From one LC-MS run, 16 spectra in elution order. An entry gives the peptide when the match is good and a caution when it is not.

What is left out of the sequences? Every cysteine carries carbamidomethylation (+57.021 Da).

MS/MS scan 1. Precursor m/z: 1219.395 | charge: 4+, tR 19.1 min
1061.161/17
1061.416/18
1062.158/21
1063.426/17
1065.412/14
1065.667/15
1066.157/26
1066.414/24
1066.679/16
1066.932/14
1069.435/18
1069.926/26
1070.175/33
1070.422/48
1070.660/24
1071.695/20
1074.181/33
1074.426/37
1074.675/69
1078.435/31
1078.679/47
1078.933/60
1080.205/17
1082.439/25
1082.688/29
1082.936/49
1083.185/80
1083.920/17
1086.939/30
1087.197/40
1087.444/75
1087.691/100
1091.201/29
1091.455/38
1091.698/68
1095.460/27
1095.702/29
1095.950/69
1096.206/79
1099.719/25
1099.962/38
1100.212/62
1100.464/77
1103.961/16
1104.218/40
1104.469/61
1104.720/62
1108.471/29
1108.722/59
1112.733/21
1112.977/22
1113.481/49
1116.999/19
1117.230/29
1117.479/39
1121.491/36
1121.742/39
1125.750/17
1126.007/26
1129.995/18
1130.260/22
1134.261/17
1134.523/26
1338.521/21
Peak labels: nothing assigned
Peptide matches: none found
Neutral mass: 4873.551 Da

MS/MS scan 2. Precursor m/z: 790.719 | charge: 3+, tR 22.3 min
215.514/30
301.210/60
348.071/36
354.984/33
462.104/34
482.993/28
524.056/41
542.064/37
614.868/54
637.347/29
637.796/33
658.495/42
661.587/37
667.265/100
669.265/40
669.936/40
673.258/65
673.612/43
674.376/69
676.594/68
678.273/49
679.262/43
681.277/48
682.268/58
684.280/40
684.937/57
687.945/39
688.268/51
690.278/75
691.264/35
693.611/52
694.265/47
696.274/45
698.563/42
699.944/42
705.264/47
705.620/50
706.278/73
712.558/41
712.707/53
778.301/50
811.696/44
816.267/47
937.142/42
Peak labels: nothing assigned
Peptide matches: no peptide assigned
Neutral mass: 2369.135 Da

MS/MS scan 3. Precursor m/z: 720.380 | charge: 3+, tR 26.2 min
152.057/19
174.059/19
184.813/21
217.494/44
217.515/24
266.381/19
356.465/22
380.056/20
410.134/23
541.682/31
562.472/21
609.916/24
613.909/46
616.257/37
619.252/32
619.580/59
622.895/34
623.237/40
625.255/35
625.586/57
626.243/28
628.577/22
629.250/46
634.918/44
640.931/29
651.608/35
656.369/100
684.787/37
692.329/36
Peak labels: nothing assigned
Peptide matches: none found
Neutral mass: 2158.118 Da

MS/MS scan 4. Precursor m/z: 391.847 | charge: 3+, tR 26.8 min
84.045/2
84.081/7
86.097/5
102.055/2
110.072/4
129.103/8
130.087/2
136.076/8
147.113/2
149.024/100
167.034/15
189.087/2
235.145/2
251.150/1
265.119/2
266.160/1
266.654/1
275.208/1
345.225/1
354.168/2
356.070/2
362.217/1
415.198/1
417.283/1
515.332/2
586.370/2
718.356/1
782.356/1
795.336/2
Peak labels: 147.113 = y1, 275.208 = y2, 782.356 = y6, 129.103 = y1-H2O, 130.087 = y1-NH3, 718.356 = y6-CH4SO, 235.145 = a2, 84.045 = imm(E-H2O), 84.081 = imm(K-NH3), 102.055 = imm(E), 136.076 = imm(Y)
Peptide matches:
1. VYEM(+15.99)MNDKK [0.40]
2. VYEMM(+15.99)NDKK [0.35]
3. anything else [0.25]
Neutral mass: 1172.519 Da

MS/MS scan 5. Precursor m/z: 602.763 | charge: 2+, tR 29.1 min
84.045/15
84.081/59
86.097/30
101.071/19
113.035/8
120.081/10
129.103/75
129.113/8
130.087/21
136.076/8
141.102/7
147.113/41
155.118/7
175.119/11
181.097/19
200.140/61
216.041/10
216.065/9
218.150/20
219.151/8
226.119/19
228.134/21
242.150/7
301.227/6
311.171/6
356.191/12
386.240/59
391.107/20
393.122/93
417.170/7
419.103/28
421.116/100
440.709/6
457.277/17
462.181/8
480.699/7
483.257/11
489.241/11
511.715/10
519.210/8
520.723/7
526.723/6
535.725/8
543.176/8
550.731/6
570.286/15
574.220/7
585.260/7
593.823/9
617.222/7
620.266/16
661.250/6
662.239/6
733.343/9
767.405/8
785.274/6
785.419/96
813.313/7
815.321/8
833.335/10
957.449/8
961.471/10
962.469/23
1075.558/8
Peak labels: 175.119 = y1, 519.210 = y4, 620.266 = y5, 733.343 = y6, 585.260 = b6, 84.045 = imm(Q-NH3), 86.097 = imm(L/I), 101.071 = imm(Q), 129.113 = imm(R)
Peptide matches:
1. NGDGQITNDDR [0.60]
2. anything else [0.40]
Neutral mass: 1203.511 Da

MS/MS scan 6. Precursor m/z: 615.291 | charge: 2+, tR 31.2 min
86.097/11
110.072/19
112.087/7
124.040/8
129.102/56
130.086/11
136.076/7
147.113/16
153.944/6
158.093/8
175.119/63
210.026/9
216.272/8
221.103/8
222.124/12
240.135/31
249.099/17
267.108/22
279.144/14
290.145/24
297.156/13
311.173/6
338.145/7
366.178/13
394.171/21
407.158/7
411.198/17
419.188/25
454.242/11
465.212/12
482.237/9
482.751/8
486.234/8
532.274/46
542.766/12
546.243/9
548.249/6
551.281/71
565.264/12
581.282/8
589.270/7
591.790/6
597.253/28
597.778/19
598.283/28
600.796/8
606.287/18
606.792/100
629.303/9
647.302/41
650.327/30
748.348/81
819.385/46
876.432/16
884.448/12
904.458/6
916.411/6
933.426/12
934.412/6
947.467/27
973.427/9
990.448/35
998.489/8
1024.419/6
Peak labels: nothing assigned
Peptide matches: not identified
Neutral mass: 1228.567 Da

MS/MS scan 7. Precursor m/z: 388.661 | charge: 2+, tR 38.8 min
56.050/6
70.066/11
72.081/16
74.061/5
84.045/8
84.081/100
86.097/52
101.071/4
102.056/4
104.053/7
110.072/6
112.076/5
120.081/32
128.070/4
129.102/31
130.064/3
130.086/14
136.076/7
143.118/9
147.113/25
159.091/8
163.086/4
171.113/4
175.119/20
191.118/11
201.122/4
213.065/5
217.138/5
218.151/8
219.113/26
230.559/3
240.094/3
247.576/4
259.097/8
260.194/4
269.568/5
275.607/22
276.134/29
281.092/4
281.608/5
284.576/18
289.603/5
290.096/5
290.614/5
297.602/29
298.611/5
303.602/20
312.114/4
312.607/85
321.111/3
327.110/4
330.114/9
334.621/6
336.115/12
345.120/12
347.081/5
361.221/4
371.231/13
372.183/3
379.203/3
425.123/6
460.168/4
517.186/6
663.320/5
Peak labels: nothing assigned
Peptide matches: no reliable match
Neutral mass: 775.307 Da

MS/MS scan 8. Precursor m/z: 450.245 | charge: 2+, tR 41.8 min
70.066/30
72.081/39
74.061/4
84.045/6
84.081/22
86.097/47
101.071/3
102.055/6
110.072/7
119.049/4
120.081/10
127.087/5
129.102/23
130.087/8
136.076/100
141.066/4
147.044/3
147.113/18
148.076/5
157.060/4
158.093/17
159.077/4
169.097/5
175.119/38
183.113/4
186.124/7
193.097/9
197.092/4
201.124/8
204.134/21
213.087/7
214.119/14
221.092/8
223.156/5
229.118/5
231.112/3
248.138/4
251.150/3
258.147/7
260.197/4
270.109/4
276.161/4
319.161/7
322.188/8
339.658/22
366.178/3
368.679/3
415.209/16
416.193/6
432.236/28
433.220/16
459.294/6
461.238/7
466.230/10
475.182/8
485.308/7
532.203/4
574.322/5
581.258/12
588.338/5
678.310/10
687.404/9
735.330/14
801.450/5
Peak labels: 147.113 = y1, 260.197 = y2, 485.308 = y4, 129.102 = y1-H2O, 130.087 = y1-NH3, 159.077 = a2, 70.066 = imm(P), 84.045 = imm(Q-NH3), 84.081 = imm(K-NH3), 86.097 = imm(L/I), 101.071 = imm(Q)
Peptide matches:
1. ADLDPQLK [0.50]
2. anything else [0.50]
Neutral mass: 898.475 Da

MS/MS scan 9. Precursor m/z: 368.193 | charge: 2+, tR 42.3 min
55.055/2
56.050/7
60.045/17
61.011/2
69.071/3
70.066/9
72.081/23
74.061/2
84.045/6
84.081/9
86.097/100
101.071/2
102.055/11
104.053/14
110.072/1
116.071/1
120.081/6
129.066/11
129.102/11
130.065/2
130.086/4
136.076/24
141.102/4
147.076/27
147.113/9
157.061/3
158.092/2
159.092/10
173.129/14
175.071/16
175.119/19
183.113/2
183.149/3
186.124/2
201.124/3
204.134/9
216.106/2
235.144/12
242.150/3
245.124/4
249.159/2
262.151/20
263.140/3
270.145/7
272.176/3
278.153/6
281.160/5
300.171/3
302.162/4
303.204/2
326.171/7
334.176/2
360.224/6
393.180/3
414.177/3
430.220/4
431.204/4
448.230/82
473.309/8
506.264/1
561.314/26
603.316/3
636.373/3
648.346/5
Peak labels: nothing assigned
Peptide matches: unknown
Neutral mass: 734.371 Da

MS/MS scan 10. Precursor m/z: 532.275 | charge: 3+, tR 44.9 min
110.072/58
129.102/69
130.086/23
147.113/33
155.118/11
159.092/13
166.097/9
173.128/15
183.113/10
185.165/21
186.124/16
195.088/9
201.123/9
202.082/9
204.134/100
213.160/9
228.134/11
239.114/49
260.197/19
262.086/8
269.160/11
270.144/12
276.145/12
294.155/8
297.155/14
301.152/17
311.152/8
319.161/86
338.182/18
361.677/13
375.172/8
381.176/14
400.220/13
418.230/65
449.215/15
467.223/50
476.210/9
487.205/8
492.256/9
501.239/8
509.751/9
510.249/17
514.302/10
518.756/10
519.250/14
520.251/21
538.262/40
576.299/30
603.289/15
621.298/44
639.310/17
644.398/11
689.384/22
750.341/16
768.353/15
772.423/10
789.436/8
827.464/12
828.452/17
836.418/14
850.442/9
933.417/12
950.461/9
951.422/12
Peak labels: nothing assigned
Peptide matches: no reliable match
Neutral mass: 1593.803 Da
Seems to contain ions of: INM(+15.99)ISNDLK, 2+, precursor 532.27. Ions: 147.113 = y1, 228.134 = b2, 260.197 = y2, 375.172 = b3, 576.299 = y5, 689.384 = y6, 836.418 = y7, 950.461 = y8

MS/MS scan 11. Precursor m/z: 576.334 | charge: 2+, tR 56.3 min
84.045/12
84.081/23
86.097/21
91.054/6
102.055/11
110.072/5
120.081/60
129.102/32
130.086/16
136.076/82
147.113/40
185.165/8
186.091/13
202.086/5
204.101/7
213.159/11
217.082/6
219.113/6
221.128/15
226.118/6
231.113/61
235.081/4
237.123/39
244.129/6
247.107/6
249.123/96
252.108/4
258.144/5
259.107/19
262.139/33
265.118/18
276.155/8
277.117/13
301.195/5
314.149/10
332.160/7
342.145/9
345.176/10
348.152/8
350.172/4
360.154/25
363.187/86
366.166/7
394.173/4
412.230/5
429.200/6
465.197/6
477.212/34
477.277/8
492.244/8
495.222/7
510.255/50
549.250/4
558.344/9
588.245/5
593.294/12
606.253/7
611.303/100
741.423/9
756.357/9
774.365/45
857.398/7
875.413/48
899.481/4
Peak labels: nothing assigned
Peptide matches: unknown
Neutral mass: 1150.653 Da
Seems to contain ions of: EFTYTFTDK, 2+, precursor 576.26. Ions: 147.113 = y1, 262.139 = y2, 277.117 = b2, 363.187 = y3, 510.255 = y4, 611.303 = y5, 774.365 = y6, 875.413 = y7

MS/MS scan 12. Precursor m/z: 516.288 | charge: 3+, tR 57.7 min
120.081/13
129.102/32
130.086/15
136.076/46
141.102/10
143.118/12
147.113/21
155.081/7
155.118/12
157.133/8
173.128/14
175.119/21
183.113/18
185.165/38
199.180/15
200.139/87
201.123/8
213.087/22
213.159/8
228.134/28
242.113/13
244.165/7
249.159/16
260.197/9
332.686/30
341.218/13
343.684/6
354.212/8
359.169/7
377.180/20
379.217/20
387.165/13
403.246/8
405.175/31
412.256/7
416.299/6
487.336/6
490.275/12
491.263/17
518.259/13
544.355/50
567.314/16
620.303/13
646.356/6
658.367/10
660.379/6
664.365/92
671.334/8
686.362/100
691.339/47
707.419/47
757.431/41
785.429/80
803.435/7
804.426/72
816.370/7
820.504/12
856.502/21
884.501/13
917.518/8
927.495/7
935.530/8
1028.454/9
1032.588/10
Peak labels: nothing assigned
Peptide matches: none found
Neutral mass: 1545.842 Da
Seems to contain ions of: VINLDKESEPDIYGAIKR, 4+, precursor 515.78. Ions: 175.119 = y1, 213.159 = b2, 416.299 = y3, 487.336 = y4, 544.355 = y5, 707.419 = y6, 820.504 = y7, 935.530 = y8, 1032.588 = y9

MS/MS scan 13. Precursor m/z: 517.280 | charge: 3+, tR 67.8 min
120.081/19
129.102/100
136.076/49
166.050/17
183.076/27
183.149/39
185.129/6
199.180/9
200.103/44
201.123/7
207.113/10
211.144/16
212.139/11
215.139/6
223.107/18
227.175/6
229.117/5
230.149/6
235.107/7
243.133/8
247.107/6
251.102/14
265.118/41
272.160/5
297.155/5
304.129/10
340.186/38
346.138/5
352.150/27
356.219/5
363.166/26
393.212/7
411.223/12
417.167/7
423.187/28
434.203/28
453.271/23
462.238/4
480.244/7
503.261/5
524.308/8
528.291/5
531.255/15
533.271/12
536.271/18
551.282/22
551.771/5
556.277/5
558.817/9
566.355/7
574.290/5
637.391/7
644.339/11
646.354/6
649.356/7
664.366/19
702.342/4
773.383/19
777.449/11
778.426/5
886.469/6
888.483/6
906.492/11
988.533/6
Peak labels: nothing assigned
Peptide matches: not identified
Neutral mass: 1548.818 Da

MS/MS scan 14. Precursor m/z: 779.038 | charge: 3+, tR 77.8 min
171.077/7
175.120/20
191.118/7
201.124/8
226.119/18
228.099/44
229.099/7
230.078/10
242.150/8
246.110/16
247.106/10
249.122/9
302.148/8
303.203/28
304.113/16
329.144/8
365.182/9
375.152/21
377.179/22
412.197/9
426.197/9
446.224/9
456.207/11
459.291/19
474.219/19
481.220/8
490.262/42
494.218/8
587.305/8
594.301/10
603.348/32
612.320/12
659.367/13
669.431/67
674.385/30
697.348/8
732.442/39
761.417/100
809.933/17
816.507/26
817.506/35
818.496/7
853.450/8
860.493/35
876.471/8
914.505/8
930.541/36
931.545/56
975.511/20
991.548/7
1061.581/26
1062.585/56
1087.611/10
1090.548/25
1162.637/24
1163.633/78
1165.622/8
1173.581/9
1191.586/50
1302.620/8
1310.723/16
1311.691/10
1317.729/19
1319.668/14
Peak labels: nothing assigned
Peptide matches: not identified
Neutral mass: 2334.092 Da
Seems to contain ions of: SSAFTMNFPLGVGVK, 2+, precursor 777.90. Ions: 246.110 = b3, 303.203 = y3, 459.291 = y5, 669.431 = y7, 930.541 = y9, 1061.581 = y10, 1162.637 = y11

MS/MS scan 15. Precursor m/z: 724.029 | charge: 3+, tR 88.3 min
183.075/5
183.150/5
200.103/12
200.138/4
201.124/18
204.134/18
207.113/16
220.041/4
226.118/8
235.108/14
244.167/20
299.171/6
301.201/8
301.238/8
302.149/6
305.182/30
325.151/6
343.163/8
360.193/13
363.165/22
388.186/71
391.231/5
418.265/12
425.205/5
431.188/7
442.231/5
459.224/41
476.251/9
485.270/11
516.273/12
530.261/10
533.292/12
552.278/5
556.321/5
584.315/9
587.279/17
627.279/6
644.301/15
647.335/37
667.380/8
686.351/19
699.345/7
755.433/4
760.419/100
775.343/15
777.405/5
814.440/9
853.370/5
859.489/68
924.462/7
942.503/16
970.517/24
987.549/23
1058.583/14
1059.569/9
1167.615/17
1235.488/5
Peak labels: 244.167 = y2, 391.231 = y3, 667.380 = y5, 814.440 = y6, 942.503 = y8, 1167.615 = y10, 584.315 = y10^2+, 530.261 = b5, 201.124 = a2
Peptide matches:
1. DIPGFEVNMPQGAFYLFPK [0.90]
Bonds covered: 7 of 18
Taxon: Segatella baroniae
Neutral mass: 2169.065 Da
Order not fixed by the main ion series: D1-F5, E6-M9, P10-Q11, G12-A13, Y15-L16, P18-K19

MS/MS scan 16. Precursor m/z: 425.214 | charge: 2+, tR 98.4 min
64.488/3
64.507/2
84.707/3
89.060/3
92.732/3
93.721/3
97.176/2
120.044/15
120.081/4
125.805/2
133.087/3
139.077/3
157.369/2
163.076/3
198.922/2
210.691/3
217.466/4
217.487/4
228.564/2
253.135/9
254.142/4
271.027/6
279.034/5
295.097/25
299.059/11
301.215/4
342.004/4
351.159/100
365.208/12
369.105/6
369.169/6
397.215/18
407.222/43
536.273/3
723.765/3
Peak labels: nothing assigned
Peptide matches: unidentified
Neutral mass: 848.413 Da

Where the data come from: The sample originates from Segatella baroniae B14. Prevotella bryantii B14 was grown anaerobically with or without monensin (ethanol vehicle control) and sampled over 72 h for label-free proteomics. The design compares monensin-treated and control cultures across time points, with triplicate cultures. Enzyme used for proteolysis: trypsin. Measured on Q Exactive HF (HCD).